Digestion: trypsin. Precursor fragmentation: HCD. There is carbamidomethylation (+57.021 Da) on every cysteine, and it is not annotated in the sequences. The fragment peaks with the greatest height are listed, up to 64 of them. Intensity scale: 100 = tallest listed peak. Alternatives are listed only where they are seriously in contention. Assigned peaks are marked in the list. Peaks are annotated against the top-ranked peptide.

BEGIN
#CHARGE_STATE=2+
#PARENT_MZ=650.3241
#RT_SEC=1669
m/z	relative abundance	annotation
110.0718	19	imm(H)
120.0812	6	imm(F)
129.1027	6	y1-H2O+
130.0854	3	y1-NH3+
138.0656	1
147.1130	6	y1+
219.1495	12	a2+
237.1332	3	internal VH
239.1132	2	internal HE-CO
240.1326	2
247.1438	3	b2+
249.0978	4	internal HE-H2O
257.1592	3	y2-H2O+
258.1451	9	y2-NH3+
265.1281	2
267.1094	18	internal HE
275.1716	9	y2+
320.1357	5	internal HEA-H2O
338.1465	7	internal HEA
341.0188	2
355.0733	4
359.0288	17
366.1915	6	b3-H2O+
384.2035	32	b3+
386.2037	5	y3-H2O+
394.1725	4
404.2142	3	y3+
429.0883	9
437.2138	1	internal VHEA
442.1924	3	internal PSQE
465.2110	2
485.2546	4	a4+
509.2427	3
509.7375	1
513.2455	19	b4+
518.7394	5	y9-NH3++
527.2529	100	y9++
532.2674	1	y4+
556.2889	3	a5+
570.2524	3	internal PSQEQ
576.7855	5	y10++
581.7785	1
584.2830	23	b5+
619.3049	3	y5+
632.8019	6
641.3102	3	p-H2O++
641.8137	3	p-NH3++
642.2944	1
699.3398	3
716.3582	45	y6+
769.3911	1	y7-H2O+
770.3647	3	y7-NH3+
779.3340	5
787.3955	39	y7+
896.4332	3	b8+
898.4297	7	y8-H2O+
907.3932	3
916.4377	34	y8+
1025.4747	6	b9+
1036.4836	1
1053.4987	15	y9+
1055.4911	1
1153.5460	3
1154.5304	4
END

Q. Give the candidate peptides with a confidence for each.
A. FVHEAPSQEQK (high)